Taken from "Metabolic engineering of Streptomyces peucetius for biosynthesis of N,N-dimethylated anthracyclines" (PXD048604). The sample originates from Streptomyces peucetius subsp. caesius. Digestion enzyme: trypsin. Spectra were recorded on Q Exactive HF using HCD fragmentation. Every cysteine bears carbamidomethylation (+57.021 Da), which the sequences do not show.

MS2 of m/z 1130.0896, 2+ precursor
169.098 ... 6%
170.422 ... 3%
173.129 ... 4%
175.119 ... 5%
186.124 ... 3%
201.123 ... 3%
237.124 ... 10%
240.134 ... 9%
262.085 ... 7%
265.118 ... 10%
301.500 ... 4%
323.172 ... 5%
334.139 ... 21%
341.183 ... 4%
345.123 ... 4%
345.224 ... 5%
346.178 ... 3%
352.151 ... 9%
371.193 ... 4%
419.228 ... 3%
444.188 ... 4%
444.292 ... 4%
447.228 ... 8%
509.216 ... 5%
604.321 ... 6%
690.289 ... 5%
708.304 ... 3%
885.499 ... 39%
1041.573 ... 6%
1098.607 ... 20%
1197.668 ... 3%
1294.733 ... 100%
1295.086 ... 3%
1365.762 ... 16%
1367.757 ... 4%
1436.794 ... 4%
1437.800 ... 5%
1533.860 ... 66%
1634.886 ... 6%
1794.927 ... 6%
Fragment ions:
- int(PA), 169.10
- int(SI-CO), 173.13
- y(1), 175.12
- int(SI), 201.12
- a(2), 237.12
- int(PAA), 240.13
- int(CT), 262.09
- b(2), 265.12
- b(3)-H2O, 334.14
- int(TPAA), 341.18
- y(3), 345.22
- b(3), 352.15
- y(4), 444.29
- b(4)-H2O, 447.23
- y(5), 604.32
- b(6)-H2O, 708.30
- y(8), 885.50
- y(10), 1041.57
- y(11), 1098.61
- y(12), 1197.67
- y(13), 1294.73
- y(14), 1365.76
- y(15), 1436.79
- y(15) isotope, 1437.80
- y(16), 1533.86
- y(17), 1634.89
- y(18), 1794.93
Top hit: TYSICTPAAPVGGVPALCVGIR 99%
Intensity explained: 89%
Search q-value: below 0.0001
Organism: Streptomyces peucetius
Measured neutral mass: 2258.165 Da
Order not shown by the fragments: T1-Y2, G13-V14, P15-L17, G20-I21